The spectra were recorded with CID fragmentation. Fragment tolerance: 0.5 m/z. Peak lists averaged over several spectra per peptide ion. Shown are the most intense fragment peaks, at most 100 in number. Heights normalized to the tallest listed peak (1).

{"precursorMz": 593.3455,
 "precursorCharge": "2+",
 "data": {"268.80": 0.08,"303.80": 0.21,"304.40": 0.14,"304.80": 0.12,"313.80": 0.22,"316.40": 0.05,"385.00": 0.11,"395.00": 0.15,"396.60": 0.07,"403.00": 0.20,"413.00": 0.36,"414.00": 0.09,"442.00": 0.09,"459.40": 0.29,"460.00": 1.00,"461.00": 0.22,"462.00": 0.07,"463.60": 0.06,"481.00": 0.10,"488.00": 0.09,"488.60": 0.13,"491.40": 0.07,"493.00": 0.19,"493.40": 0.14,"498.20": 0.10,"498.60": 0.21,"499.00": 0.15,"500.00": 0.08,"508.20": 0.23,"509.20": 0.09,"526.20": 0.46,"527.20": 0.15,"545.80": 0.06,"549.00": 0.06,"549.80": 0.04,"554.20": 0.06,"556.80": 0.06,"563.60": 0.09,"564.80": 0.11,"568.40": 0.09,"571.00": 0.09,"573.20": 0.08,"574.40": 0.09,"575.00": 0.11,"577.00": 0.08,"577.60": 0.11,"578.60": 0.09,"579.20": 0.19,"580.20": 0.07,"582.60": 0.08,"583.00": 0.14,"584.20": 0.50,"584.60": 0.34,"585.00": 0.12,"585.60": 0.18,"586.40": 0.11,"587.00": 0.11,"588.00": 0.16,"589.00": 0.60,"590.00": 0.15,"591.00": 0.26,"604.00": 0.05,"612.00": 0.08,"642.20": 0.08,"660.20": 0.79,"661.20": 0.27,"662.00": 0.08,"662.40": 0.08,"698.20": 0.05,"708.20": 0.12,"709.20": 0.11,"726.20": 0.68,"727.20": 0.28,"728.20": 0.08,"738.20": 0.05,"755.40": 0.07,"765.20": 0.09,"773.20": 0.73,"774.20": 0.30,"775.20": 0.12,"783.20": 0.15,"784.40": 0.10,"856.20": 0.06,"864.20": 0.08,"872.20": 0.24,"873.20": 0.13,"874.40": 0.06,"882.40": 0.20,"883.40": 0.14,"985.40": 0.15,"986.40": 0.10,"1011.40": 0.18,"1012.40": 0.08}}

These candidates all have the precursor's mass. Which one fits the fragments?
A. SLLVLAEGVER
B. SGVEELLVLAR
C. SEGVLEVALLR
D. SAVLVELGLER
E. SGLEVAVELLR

The peptide is SLLVLAEGVER (A).

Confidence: very high, 99%
What each peak is:
y2	303.80
y3	403.00
y4	460.00
y5	589.00
y6	660.20
y7	773.20
y8	872.20
y9	985.40
b3	313.80
b4	413.00
b5	526.20
b7	726.20
b8	783.20
b9	882.40
b10	1011.40
b4-H2O	395.00
b5-H2O	508.20
b6-H2O	579.20
b7-H2O	708.20
b8-H2O	765.20
b9-H2O	864.20
a7	698.20
a4 or y3-H2O	385.00
precursor-H2O(2+)	584.20
b4 M+1	414.00
y4 M+1	461.00
b5-H2O M+1	509.20
b5 M+1	527.20
b6-H2O M+1	580.20
y5 M+1	590.00
y6 M+1	661.20
b7 M+1	727.20
y7 M+1	774.20
y8 M+1	873.20
b9 M+1	883.40
y9 M+1	986.40
b10 M+1	1012.40